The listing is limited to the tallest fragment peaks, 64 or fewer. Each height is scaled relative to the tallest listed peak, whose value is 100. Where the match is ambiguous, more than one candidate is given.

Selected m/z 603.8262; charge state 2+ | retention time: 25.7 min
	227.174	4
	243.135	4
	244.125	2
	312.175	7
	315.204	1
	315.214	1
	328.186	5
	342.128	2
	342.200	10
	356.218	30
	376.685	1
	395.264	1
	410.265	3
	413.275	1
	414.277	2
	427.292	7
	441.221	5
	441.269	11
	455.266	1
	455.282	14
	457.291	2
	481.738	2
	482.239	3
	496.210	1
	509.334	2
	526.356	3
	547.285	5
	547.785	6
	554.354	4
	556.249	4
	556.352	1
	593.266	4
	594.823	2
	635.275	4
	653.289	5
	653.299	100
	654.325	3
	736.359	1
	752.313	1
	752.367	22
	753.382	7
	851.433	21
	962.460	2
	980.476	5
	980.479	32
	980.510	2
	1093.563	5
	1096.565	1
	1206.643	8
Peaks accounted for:
227.174 b2
243.135 int LE
312.175 y2
328.186 int EVV
342.128 int PDE
342.200 int LEV
356.218 b3
376.685 y6++
427.292 a4
441.221 y3
441.269 int LEVV
455.282 b4
481.738 y8-H2O++
526.356 a5
547.285 y9++
547.785 y9++ isotope
554.354 b5
556.249 y4
594.823 prec-H2O++
653.299 y5
752.367 y6
851.433 y7
962.460 y8-H2O
980.479 y8
1093.563 y9
1206.643 prec
Best candidate: ILEVVPDEHR [0.99]
Elemental formula: C53H87N15O17
Calculated mass: 1205.6404 Da
Mass error: -2.1 ppm
Intensity explained: 85%
Cleavages seen: 8 of 9
Protein: Uncharacterized protein (CCNA_02395, A0A0H3C9P1)
Location: 38-47
Protein's organism: Caulobacter vibrioides

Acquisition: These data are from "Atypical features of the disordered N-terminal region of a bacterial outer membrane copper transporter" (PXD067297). The analysed material came from Caulobacter vibrioides NA1000. Sample conditions: strain: NA1000; medium: PYE. Proteins were subjected to digestion with trypsin. Note that the instrument was timsTOF Pro.